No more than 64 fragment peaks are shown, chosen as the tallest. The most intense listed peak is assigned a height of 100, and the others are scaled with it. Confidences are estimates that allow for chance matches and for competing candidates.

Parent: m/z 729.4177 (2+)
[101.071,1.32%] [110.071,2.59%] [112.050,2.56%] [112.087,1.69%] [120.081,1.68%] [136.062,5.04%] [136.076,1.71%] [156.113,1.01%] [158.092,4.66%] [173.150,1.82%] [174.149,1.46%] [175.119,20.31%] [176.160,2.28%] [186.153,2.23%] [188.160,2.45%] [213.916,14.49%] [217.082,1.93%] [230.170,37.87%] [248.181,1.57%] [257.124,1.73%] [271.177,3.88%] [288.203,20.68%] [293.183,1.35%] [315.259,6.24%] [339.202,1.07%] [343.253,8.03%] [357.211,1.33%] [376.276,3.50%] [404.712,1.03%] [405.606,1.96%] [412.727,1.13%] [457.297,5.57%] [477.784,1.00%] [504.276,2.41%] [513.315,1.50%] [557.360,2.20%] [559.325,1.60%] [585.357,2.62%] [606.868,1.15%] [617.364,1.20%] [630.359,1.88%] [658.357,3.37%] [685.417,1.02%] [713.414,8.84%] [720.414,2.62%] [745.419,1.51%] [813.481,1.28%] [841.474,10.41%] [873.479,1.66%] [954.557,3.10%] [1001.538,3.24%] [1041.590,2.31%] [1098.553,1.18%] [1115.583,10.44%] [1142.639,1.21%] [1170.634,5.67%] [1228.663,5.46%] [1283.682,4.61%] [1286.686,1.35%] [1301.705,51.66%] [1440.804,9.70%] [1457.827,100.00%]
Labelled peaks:
y1 175.119
y2 288.203
y4 504.276
y5 617.364
y6 745.419
y7 873.479
y8 1001.538
y9 1115.583
b1 343.253
b2 457.297
b3 585.357
b4 713.414
b5 841.474
b6 954.557
b7 1041.590
b8 1170.634
y1-NH3 158.092
y2-NH3 271.177
y9-NH3 1098.553
a1 315.259
a3 557.360
a4 685.417
a5 813.481
a8 1142.639
p-H2O++ 720.414
p 1457.827
imm. Q 101.071
imm. R-NH3 112.087
intact tag 230.170
Assignment: [TMT6plex]-LNQQQLSELR
Assignment confidence: confident
Mods: a TMT 6/10/11-plex tag on the N-terminus
Calculated mass: 1456.8201 Da
Precursor mass error: +0.5 ppm
Explained intensity: 66%
Organism: Homo sapiens
Neutral mass: 1456.821 Da

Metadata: Sample origin: Homo sapiens. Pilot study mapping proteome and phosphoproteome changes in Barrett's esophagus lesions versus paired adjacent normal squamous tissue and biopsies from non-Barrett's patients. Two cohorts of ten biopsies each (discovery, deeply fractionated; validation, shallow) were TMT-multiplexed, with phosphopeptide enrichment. The digesting enzyme was trypsin. Which instrument? Q Exactive HF-X. Processing: isotope clusters collapsed and converted to charge 1; other peaks left as measured.